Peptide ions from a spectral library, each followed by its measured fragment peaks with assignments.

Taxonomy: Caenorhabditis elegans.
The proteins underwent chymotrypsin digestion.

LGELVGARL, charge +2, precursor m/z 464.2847
102.055 = 104 (imm E)
129.066 = 23 (int. GA)
143.118 = 77 (a2+)
171.113 = 408 (b2+)
171.149 = 41
185.165 = 58 (int. LV-CO)
187.072 = 121 (int. GE)
197.129 = 58
199.144 = 65
211.119 = 24
213.160 = 38 (int. LV)
215.139 = 85 (int. EL-CO)
243.134 = 90 (int. EL)
265.155 = 28
268.141 = 75
271.177 = 104 (y2-NH3+)
285.167 = 34 (int. GAR)
288.203 = 35 (y2+)
300.156 = 608 (b3+)
303.178 = 211
354.203 = 47
359.241 = 51 (y3+)
367.209 = 37
381.224 = 35
399.232 = 51 (y4-NH3+)
402.247 = 210
413.240 = 60 (b4+)
416.262 = 960 (y4+)
497.320 = 27
498.304 = 56 (y5-NH3+)
515.331 = 999 (y5+)
628.415 = 477 (y6+)
644.373 = 52
683.384 = 28
701.395 = 129
739.447 = 25 (y7-H2O+)
757.458 = 182 (y7+)
767.464 = 28
796.469 = 47 (b8+)
814.479 = 614 (y8+)
Confidence: confident, 99%

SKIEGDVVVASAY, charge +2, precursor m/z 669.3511
120.081 = 57
129.102 = 205
131.082 = 79 (int. AS-CO)
136.076 = 222 (imm Y)
143.118 = 69 (int. VA-CO)
159.078 = 184 (int. AS)
165.055 = 215
171.113 = 90 (int. VA)
182.081 = 681 (y1+)
199.145 = 52 (int. VV)
212.103 = 127
216.135 = 81 (b2+)
240.135 = 245 (int. VAS-H2O)
253.119 = 267 (y2+)
258.146 = 50 (int. VAS)
272.125 = 48 (int. GDV)
311.172 = 50
329.219 = 53 (b3+)
340.152 = 51 (y3+)
371.193 = 47 (int. GDVV)
401.167 = 57 (int. EGDV)
414.727 = 76 (b8++)
458.263 = 60 (b4+)
482.227 = 51
485.200 = 75
500.237 = 83
612.300 = 49 (b6-H2O+)
630.311 = 135 (b6+)
701.385 = 54 (a7+)
711.367 = 73 (b7-H2O+)
729.380 = 540 (b7+)
783.419 = 47
800.450 = 72 (a8+)
810.439 = 104 (b8-H2O+)
828.448 = 999 (b8+)
900.408 = 195
927.516 = 254 (b9+)
998.554 = 94 (b10+)
1067.576 = 123 (b11-H2O+)
1070.513 = 59
Confidence: confident, 99%

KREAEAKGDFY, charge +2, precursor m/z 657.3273
120.080 = 368 (imm F)
129.102 = 534
136.075 = 66 (imm Y)
182.081 = 109 (y1+)
200.139 = 52 (int. AK)
228.170 = 65
235.107 = 147
268.177 = 68 (b2-NH3+)
285.203 = 59 (b2+)
301.150 = 47 (int. KGD)
320.124 = 58 (int. GDF)
329.150 = 235 (y2+)
356.229 = 41
375.223 = 42
448.220 = 51 (int. KGDF)
485.284 = 48 (b4+)
543.789 = 47
552.278 = 53
586.332 = 80 (a5+)
597.300 = 63 (b5-NH3+)
614.327 = 337 (b5+)
629.293 = 59 (y5+)
640.339 = 60
668.337 = 65 (b6-NH3+)
685.363 = 391 (b6+)
702.390 = 360
813.459 = 655 (b7+)
852.469 = 172 (b8-H2O+)
870.480 = 316 (b8+)
913.521 = 99
960.526 = 69
967.498 = 103 (b9-H2O+)
985.507 = 999 (b9+)
1087.556 = 220
1104.581 = 662 (a10+)
1114.567 = 44 (b10-H2O+)
1132.576 = 428 (b10+)
1150.587 = 194
1267.646 = 77
1295.637 = 111
Confidence: confident, 99%